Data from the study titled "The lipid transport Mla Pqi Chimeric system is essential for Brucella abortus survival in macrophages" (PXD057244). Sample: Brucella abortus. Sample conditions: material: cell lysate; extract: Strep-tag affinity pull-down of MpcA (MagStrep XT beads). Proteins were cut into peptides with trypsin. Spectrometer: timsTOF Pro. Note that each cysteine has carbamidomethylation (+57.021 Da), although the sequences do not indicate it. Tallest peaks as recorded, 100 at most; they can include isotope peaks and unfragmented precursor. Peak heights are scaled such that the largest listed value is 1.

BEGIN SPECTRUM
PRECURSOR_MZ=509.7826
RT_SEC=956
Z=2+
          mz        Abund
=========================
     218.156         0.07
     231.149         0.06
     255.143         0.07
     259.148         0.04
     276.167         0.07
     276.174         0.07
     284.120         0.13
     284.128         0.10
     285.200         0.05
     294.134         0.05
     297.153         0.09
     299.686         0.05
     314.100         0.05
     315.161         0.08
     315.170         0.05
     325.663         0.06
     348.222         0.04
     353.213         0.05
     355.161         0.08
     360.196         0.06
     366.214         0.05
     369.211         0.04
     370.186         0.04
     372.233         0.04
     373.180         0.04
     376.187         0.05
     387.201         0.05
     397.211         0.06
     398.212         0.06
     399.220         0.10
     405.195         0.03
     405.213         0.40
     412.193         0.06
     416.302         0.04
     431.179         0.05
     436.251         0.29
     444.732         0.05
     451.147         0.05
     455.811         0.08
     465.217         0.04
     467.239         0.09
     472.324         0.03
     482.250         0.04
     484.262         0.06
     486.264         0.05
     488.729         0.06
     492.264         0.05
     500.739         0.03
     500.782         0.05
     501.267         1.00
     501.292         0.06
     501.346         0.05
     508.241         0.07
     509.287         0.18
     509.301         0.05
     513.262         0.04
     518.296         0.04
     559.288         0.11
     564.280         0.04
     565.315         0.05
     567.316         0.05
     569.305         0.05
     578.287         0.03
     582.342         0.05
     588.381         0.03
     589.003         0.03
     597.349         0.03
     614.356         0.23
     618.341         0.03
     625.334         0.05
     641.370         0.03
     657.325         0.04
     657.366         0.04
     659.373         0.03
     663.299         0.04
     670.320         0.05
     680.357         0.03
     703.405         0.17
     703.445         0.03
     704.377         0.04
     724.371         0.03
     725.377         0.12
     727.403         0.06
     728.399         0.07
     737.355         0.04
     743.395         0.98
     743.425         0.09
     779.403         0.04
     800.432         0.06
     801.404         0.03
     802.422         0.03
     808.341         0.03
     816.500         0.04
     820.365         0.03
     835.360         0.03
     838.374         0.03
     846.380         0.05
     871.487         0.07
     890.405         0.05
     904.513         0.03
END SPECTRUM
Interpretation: FKELPADAK - near certain, 99%
Modified residues: none
Share of listed intensity explained: 44%
Bonds covered: 5 of 8
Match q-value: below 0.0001
Source protein: Succinate--CoA ligase [ADP-forming] subunit beta (sucC, Q57AX2)
Location: 59-67
Organism: Brucella abortus
Precursor neutral mass: 1017.551 Da
Identified fragments:
501.267: y5
614.356: y6
743.395: y7
871.487: y8
436.251: y8^2
276.174: b2
405.213: b3
518.296: b4
801.404: b7
315.170: y3-18
725.377: y7-18
259.148: b2-17
387.201: b3-18
500.782: precursor-18^2
355.161: int. PADA
397.211: int. LPAD